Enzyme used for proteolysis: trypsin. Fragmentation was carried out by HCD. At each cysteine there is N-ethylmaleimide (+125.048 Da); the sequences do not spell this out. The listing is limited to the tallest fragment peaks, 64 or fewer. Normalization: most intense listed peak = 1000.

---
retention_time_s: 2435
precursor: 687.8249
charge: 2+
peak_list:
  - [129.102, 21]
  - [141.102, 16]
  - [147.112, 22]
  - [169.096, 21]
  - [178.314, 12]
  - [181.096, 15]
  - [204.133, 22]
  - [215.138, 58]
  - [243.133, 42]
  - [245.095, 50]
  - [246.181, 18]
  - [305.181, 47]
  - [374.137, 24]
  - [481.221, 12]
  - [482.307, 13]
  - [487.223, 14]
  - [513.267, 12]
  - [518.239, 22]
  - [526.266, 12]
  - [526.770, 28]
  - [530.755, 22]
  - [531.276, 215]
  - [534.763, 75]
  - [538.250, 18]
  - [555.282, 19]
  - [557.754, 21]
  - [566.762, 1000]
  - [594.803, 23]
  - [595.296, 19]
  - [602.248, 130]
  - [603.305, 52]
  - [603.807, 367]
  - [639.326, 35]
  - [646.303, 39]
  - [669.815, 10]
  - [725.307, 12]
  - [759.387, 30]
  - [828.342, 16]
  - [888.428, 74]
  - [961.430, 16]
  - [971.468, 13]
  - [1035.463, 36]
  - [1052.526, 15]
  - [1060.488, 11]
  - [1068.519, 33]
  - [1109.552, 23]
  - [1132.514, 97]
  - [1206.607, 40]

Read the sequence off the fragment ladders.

The precursor has m/z 687.8249 and charge 2+, which gives a neutral mass of 1373.635 Da.

y series | from C-terminus | start H2O + H+ (19.018):
y1 147.112: +128.094 = K
y2 204.133: +57.021 = G
y3 305.181: +101.048 = T
y5 531.276: +226.095 = a gap consistent with E + P
y6 646.303: +115.027 = D
y7 759.387: +113.084 = L/I
y8 888.428: +129.041 = E
y9 1035.463: +147.035 = M(+15.99)
y10 1132.514: +97.051 = P
What remains between the final y ion and the whole peptide (MH+)? 242.13 = a gap consistent with E + L/I, or K + N

b ladder (N-terminus first), start = proton (1.007):
b2 243.133: +242.126 = a gap consistent with E + L/I, or K + N
b4 487.223: +244.090 = a gap consistent with M(+15.99) + P

Together the steps give <gap 242.126>PM[Oxidation]ELD<gap 226.095>TGK, with each open stretch written as its mass. Mass does not tell L from I, so L stands for either.

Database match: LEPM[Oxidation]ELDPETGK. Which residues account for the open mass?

LE weighs 242.127, for the gap of 242.126.
PE weighs 226.095, for the gap of 226.095.
The peptide's calculated mass is 1373.638 Da.

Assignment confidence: 99%
Fragment annotation: 129.102 (y1-H2O) | 147.112 (y1) | 204.133 (y2) | 215.138 (a2) | 243.133 (b2) | 245.095 (int(PM[Oxidation])) | 305.181 (y3) | 374.137 (int(EPM[Oxidation])) | 487.223 (b4) | 513.267 (y5-H2O) | 518.239 (y9++) | 531.276 (y5) | 534.763 (y10-CH4SO++) | 557.754 (y10-H2O++) | 566.762 (y10++) | 602.248 (int(PM[Oxidation]ELD)) | 646.303 (y6) | 759.387 (y7) | 888.428 (y8) | 971.468 (y9-CH4SO) | 1035.463 (y9) | 1068.519 (y10-CH4SO) | 1132.514 (y10)